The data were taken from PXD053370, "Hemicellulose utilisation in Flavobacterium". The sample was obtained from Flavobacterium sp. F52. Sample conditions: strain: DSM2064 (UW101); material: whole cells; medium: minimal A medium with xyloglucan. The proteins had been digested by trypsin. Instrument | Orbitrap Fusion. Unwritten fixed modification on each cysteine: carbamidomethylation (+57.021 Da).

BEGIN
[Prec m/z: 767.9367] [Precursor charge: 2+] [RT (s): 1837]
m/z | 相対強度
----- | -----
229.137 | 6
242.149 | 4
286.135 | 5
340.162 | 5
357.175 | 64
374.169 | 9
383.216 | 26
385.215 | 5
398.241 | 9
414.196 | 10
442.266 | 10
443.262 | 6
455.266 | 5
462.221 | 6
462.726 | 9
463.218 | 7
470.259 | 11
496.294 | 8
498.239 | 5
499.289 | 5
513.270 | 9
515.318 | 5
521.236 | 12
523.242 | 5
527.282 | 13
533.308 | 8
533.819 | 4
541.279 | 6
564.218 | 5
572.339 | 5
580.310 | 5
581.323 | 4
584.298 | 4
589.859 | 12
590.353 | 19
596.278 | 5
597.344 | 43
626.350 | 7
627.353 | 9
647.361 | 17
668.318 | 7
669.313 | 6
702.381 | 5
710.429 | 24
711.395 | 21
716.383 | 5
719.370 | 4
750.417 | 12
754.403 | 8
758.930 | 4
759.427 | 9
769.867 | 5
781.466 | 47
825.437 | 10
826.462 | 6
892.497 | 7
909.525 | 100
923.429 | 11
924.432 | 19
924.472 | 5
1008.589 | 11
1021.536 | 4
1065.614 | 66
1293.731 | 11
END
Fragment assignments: y8+ (909.525), y10+ (1065.614), b3+ (357.175), y7+ (781.466), y5+ (597.344), y3+ (383.216), y6+ (710.429), y13++ (711.395), y12++ (647.361), b5+ (527.282), y11++ (589.859), b4+ (470.259), y12+ (1293.731), y9+ (1008.589), int(QDIG) (414.196), b8+ (825.437), a4+ (442.266), prec-NH3++ (759.427), int(IGVQ) (398.241), y10++ (533.308), b7+ (754.403), y4+ (496.294), b6+ (626.350), y8-NH3+ (892.497), y8++ (455.266), y13-H2O++ (702.381), a5+ (499.289), prec-H2O++ (758.930), b2+ (242.149)
Leading candidate: LQDIGVQALTIHAR [very strong]
Modified residues: none; Calculated monoisotopic mass: 1533.8627 Da; Share of listed intensity explained: 70%; Bonds covered: 11 of 13; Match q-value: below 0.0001; Neutral mass: 1533.859 Da; Residues the ladder does not order: H12-R14